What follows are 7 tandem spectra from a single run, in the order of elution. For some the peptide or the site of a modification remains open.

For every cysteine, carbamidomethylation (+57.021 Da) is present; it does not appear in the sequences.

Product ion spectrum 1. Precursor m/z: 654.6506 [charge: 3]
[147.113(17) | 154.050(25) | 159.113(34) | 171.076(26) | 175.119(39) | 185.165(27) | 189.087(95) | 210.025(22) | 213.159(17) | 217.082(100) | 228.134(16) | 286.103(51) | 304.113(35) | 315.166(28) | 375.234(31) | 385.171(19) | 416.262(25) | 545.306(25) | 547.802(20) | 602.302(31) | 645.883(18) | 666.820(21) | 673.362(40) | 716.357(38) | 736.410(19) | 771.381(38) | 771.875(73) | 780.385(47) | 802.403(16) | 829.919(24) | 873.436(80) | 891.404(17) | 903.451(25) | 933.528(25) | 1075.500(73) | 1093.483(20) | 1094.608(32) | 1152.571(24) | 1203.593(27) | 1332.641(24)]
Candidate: SESVQVEKGDTEQEIQR 0.99
Chemical formula: C79H132N24O34
Intensity explained: 73%
Species: Homo sapiens
Precursor neutral mass: 1960.930 Da
What each peak is:
[147.113(17) "?" | 154.050(25) "?" | 159.113(34) "?" | 171.076(26) "?" | 175.119(39) "y1" | 185.165(27) "?" | 189.087(95) "a2" | 210.025(22) "?" | 213.159(17) "?" | 217.082(100) "b2" | 228.134(16) "internal-VQ" | 286.103(51) "b3-H2O" | 304.113(35) "b3" | 315.166(28) "internal-SVQ" | 375.234(31) "?" | 385.171(19) "b4-H2O" | 416.262(25) "y3" | 545.306(25) "y4" | 547.802(20) "?" | 602.302(31) "y10²⁺" | 645.883(18) "?" | 666.820(21) "y11²⁺" | 673.362(40) "y5" | 716.357(38) "y12²⁺" | 736.410(19) "?" | 771.381(38) "y13-H2O²⁺" | 771.875(73) "y13-NH3²⁺" | 780.385(47) "y13²⁺" | 802.403(16) "y6" | 829.919(24) "y14²⁺" | 873.436(80) "y15²⁺" | 891.404(17) "?" | 903.451(25) "y7" | 933.528(25) "?" | 1075.500(73) "y9" | 1093.483(20) "?" | 1094.608(32) "?" | 1152.571(24) "?" | 1203.593(27) "y10" | 1332.641(24) "y11"]

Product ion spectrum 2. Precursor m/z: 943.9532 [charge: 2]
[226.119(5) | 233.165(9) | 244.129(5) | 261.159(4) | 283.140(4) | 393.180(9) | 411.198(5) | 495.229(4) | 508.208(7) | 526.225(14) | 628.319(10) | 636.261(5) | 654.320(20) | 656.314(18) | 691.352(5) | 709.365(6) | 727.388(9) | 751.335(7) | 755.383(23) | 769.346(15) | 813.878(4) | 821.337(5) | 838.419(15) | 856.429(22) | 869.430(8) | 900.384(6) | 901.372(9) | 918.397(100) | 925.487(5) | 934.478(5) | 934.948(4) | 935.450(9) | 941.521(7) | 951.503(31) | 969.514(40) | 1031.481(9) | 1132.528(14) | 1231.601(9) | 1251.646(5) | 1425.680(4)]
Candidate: FLSNGHVTIPGQQDKDM 0.99
Chemical formula: C81H127N23O27S
Intensity explained: 90%
Species: Homo sapiens
Precursor neutral mass: 1885.892 Da
What each peak is:
[226.119(5) "?" | 233.165(9) "a2" | 244.129(5) "internal-DK" | 261.159(4) "b2" | 283.140(4) "internal-PGQ" | 393.180(9) "y3" | 411.198(5) "internal-PGQQ" | 495.229(4) "?" | 508.208(7) "y4" | 526.225(14) "internal-PGQQD" | 628.319(10) "a6" | 636.261(5) "y5" | 654.320(20) "internal-PGQQDK" | 656.314(18) "b6" | 691.352(5) "?" | 709.365(6) "?" | 727.388(9) "a7" | 751.335(7) "?" | 755.383(23) "b7" | 769.346(15) "?" | 813.878(4) "y15²⁺" | 821.337(5) "y7" | 838.419(15) "b8-H2O" | 856.429(22) "b8" | 869.430(8) "b16²⁺" | 900.384(6) "y8-H2O" | 901.372(9) "y8-NH3" | 918.397(100) "y8" | 925.487(5) "?" | 934.478(5) "?" | 934.948(4) "precursor-H2O²⁺" | 935.450(9) "precursor-NH3²⁺" | 941.521(7) "a9" | 951.503(31) "b9-H2O" | 969.514(40) "b9" | 1031.481(9) "y9" | 1132.528(14) "y10" | 1231.601(9) "y11" | 1251.646(5) "b12" | 1425.680(4) "y13"]

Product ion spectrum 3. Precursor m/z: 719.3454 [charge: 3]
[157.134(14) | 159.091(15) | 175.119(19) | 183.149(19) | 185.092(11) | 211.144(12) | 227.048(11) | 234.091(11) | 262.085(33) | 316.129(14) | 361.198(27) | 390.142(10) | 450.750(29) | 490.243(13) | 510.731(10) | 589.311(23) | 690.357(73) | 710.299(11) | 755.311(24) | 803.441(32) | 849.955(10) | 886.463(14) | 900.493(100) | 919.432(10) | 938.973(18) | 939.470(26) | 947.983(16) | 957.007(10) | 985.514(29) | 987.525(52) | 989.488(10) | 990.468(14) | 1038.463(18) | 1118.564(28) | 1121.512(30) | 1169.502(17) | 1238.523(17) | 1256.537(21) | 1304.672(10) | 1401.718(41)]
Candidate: TCQVEHPSVMSPLTVEWR 0.99
Chemical formula: C93H146N26O29S2
Intensity explained: 82%
Precursor neutral mass: 2155.014 Da
What each peak is:
[157.134(14) "?" | 159.091(15) "immonium W" | 175.119(19) "y1" | 183.149(19) "internal-PL-CO" | 185.092(11) "internal-PS" | 211.144(12) "internal-PL" | 227.048(11) "?" | 234.091(11) "a2" | 262.085(33) "b2" | 316.129(14) "internal-EW" | 361.198(27) "y2" | 390.142(10) "b3" | 450.750(29) "y7²⁺" | 490.243(13) "y3" | 510.731(10) "b9-H2O²⁺" | 589.311(23) "y4" | 690.357(73) "y5" | 710.299(11) "?" | 755.311(24) "b6" | 803.441(32) "y6" | 849.955(10) "?" | 886.463(14) "?" | 900.493(100) "y7" | 919.432(10) "?" | 938.973(18) "y16-H2O²⁺" | 939.470(26) "y16-NH3²⁺" | 947.983(16) "y16²⁺" | 957.007(10) "?" | 985.514(29) "?" | 987.525(52) "y8" | 989.488(10) "?" | 990.468(14) "?" | 1038.463(18) "b9" | 1118.564(28) "y9" | 1121.512(30) "?" | 1169.502(17) "b10" | 1238.523(17) "b11-H2O" | 1256.537(21) "b11" | 1304.672(10) "y11" | 1401.718(41) "y12"]

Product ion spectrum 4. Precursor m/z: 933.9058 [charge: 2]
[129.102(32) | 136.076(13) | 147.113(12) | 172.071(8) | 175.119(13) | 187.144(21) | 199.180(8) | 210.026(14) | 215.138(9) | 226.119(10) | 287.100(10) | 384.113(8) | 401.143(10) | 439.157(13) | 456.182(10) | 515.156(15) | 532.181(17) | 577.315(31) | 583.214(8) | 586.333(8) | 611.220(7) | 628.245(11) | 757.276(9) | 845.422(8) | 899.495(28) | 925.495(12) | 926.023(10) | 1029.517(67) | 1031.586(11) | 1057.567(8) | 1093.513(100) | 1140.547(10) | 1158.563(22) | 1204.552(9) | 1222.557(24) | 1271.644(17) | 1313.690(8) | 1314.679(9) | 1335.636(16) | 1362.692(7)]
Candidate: NGDNMLEPSANM[+15.9949]PWFK 0.99
Chemical formula: C81H119N21O26S2
Intensity explained: 63%
Precursor neutral mass: 1865.797 Da
What each peak is:
[129.102(32) "y1-H2O" | 136.076(13) "?" | 147.113(12) "y1" | 172.071(8) "b2" | 175.119(13) "?" | 187.144(21) "?" | 199.180(8) "?" | 210.026(14) "?" | 215.138(9) "?" | 226.119(10) "?" | 287.100(10) "b3" | 384.113(8) "b4-NH3" | 401.143(10) "b4" | 439.157(13) "?" | 456.182(10) "?" | 515.156(15) "b5-NH3" | 532.181(17) "b5" | 577.315(31) "y4" | 583.214(8) "?" | 586.333(8) "?" | 611.220(7) "?" | 628.245(11) "b6-NH3" | 757.276(9) "b7-NH3" | 845.422(8) "?" | 899.495(28) "?" | 925.495(12) "?" | 926.023(10) "?" | 1029.517(67) "y9-CH4SO" | 1031.586(11) "?" | 1057.567(8) "?" | 1093.513(100) "y9" | 1140.547(10) "?" | 1158.563(22) "y10-CH4SO" | 1204.552(9) "y10-H2O" | 1222.557(24) "y10" | 1271.644(17) "y11-CH4SO" | 1313.690(8) "?" | 1314.679(9) "?" | 1335.636(16) "y11" | 1362.692(7) "?"]

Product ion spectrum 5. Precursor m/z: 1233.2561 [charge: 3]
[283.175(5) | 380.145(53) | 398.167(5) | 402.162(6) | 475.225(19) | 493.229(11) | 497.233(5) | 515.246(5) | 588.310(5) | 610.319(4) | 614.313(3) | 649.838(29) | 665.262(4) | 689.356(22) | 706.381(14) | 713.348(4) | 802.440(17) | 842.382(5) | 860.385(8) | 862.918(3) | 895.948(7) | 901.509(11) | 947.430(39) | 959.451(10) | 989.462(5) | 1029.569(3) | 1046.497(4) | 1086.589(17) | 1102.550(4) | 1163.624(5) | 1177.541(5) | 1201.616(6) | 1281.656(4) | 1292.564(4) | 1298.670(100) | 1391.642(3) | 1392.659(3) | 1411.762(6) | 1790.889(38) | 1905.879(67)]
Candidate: DFEQEM[+15.9949]VRAAASSSPERSYELPDGQVITIGNER 0.90
Chemical formula: C155H245N45O58S
Intensity explained: 65%
Species: Homo sapiens
Precursor neutral mass: 3696.746 Da
What each peak is:
[283.175(5) "?" | 380.145(53) "internal-SYE" | 398.167(5) "internal-PDGQ" | 402.162(6) "?" | 475.225(19) "y4" | 493.229(11) "internal-SYEL" | 497.233(5) "internal-PDGQV" | 515.246(5) "?" | 588.310(5) "y5" | 610.319(4) "internal-PDGQVI" | 614.313(3) "?" | 649.838(29) "y12²⁺" | 665.262(4) "?" | 689.356(22) "y6" | 706.381(14) "y13²⁺" | 713.348(4) "?" | 802.440(17) "y7" | 842.382(5) "?" | 860.385(8) "?" | 862.918(3) "?" | 895.948(7) "y16²⁺" | 901.509(11) "y8" | 947.430(39) "?" | 959.451(10) "?" | 989.462(5) "?" | 1029.569(3) "y9" | 1046.497(4) "?" | 1086.589(17) "y10" | 1102.550(4) "?" | 1163.624(5) "?" | 1177.541(5) "?" | 1201.616(6) "y11" | 1281.656(4) "?" | 1292.564(4) "?" | 1298.670(100) "y12" | 1391.642(3) "?" | 1392.659(3) "?" | 1411.762(6) "y13" | 1790.889(38) "y16" | 1905.879(67) "?"]

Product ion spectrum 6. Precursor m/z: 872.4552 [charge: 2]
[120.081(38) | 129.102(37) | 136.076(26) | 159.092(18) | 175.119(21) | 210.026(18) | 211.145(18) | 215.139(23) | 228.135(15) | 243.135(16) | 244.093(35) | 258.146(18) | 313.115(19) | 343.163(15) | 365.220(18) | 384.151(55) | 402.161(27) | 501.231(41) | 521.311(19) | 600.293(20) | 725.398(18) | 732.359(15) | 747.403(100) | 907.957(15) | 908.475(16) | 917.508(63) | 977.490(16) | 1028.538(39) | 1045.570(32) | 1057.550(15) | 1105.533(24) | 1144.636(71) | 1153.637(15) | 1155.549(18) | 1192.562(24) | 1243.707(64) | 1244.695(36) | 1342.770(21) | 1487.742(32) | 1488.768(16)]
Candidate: DQSAVVVQGLPEGVAFQ 0.65; TSSPNRLVYREQHR isolated at M+1 0.10; something unlisted 0.25
Another sequence also explains some of the peaks.
Precursor neutral mass: 1742.896 Da
What each peak is, assuming the first:
[120.081(38) "immonium F" | 129.102(37) "?" | 136.076(26) "?" | 159.092(18) "?" | 175.119(21) "?" | 210.026(18) "?" | 211.145(18) "?" | 215.139(23) "?" | 228.135(15) "internal-GVA" | 243.135(16) "?" | 244.093(35) "b2" | 258.146(18) "internal-SAV" | 313.115(19) "b3-H2O" | 343.163(15) "?" | 365.220(18) "?" | 384.151(55) "b4-H2O" | 402.161(27) "b4" | 501.231(41) "b5" | 521.311(19) "?" | 600.293(20) "b6" | 725.398(18) "?" | 732.359(15) "?" | 747.403(100) "?" | 907.957(15) "?" | 908.475(16) "?" | 917.508(63) "?" | 977.490(16) "?" | 1028.538(39) "?" | 1045.570(32) "?" | 1057.550(15) "?" | 1105.533(24) "?" | 1144.636(71) "?" | 1153.637(15) "?" | 1155.549(18) "?" | 1192.562(24) "?" | 1243.707(64) "?" | 1244.695(36) "?" | 1342.770(21) "?" | 1487.742(32) "?" | 1488.768(16) "?"]

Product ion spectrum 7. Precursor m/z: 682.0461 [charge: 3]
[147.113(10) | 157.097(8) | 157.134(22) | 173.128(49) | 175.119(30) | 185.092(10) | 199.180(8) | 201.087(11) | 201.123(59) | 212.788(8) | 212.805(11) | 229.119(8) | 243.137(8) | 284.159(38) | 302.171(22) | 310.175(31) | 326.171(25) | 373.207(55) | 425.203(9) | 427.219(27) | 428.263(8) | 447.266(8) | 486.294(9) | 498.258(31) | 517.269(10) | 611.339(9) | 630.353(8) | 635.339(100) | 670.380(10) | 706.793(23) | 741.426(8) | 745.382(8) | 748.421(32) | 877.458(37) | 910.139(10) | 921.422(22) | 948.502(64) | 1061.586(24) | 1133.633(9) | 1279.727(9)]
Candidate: STIAIPSIEAIAELPLDYK 0.99
Chemical formula: C94H154N20O30
Intensity explained: 76%
Species: Homo sapiens
Precursor neutral mass: 2043.116 Da
What each peak is:
[147.113(10) "y1" | 157.097(8) "internal-PS-CO" | 157.134(22) "?" | 173.128(49) "internal-SI-CO" | 175.119(30) "?" | 185.092(10) "internal-PS" | 199.180(8) "?" | 201.087(11) "internal-EA" | 201.123(59) "internal-SI" | 212.788(8) "?" | 212.805(11) "?" | 229.119(8) "internal-LD" | 243.137(8) "?" | 284.159(38) "b3-H2O" | 302.171(22) "b3" | 310.175(31) "y2" | 326.171(25) "internal-PLD" | 373.207(55) "b4" | 425.203(9) "y3" | 427.219(27) "internal-PSIE" | 428.263(8) "?" | 447.266(8) "?" | 486.294(9) "b5" | 498.258(31) "internal-PSIEA" | 517.269(10) "?" | 611.339(9) "internal-PSIEAI" | 630.353(8) "?" | 635.339(100) "y5" | 670.380(10) "b7" | 706.793(23) "?" | 741.426(8) "?" | 745.382(8) "?" | 748.421(32) "y6" | 877.458(37) "y7" | 910.139(10) "?" | 921.422(22) "?" | 948.502(64) "y8" | 1061.586(24) "y9" | 1133.633(9) "?" | 1279.727(9) "?"]

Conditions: Derived from Homo sapiens. Experimental condition: material: lung tissue; clinical group: lung adenocarcinoma tumor; method: nanoLC-MS/MS, Q Exactive Plus, data-dependent, label-free. The fragments were produced by HCD.